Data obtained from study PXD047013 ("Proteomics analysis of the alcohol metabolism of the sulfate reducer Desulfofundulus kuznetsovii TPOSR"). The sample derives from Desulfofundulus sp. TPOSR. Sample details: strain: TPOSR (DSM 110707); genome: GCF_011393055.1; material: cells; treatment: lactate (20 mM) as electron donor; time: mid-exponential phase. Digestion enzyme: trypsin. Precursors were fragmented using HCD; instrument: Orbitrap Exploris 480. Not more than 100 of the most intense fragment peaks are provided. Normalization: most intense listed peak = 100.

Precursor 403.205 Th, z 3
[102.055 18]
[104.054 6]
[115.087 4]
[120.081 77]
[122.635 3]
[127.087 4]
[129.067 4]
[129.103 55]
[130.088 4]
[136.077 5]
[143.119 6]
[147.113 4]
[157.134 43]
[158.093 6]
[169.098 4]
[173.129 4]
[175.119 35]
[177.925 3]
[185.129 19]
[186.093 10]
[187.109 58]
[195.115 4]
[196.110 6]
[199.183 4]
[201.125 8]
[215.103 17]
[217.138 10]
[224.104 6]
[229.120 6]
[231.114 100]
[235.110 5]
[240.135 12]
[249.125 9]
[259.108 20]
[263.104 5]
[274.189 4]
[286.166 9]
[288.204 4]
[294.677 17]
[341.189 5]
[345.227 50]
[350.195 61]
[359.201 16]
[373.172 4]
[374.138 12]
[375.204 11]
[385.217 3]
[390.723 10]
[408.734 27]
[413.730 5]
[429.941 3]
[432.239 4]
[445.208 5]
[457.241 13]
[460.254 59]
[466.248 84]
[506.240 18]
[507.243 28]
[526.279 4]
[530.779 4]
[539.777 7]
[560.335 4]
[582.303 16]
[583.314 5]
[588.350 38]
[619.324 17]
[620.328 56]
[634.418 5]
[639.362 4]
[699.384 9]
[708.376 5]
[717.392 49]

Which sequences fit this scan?
EFDVEKDGIR [0.99]

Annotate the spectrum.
{"466.248": "y8++", "120.081": "immonium F", "350.195": "y6-H2O++", "460.254": "y4+", "187.109": "internal DV-CO", "345.227": "y3+", "717.392": "y6+", "588.350": "y5+", "175.119": "y1+", "408.734": "y7++", "259.108": "b2-H2O+", "102.055": "a1+", "215.103": "internal DV", "294.677": "y5++", "359.201": "y6++", "457.241": "y8-H2O++", "374.138": "b3-H2O+", "249.125": "a2+", "286.166": "y5-NH3++", "699.384": "y6-H2O+", "201.125": "internal VE-CO", "539.777": "y9++", "229.120": "internal VE", "158.093": "y1-NH3+", "235.110": "internal FD-CO", "263.104": "internal FD", "288.204": "y2+", "373.172": "internal EKD", "530.779": "y9-H2O++"}

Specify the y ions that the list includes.
y1, y2, y3, y4, y5, y6, y7, y8 and y9.